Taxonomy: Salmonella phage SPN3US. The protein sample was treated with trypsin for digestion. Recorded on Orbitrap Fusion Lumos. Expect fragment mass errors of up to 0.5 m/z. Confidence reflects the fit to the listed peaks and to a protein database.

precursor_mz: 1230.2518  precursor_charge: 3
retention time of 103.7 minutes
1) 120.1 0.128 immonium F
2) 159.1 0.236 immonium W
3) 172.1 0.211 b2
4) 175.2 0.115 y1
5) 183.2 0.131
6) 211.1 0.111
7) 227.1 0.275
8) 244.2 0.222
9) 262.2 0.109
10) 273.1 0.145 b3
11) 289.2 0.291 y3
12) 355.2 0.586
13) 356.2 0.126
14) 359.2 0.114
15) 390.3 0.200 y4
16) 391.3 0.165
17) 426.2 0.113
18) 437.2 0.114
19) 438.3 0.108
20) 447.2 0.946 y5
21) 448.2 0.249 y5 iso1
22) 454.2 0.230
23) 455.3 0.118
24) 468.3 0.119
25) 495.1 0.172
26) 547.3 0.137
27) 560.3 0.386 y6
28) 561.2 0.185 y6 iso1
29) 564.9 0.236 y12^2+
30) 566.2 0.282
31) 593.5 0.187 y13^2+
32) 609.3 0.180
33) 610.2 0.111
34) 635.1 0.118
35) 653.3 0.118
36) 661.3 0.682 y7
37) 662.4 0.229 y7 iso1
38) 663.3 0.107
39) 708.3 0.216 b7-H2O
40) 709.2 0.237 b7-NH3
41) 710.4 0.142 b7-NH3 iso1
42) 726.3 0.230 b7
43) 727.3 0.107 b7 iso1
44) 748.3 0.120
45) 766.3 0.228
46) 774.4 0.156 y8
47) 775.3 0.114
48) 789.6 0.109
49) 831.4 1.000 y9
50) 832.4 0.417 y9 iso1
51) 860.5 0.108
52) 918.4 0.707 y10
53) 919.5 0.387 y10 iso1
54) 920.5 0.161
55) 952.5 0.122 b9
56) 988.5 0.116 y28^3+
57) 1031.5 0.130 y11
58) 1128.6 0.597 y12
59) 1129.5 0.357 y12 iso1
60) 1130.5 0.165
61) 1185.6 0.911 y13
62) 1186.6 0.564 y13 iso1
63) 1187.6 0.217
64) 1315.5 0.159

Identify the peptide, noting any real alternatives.
GNTPEQVPEHMASLWGDYTFNEGPLSGLTLGTGGR
Confidence in the match: high, 99%
Alternative assignments: none

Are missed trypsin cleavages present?
No.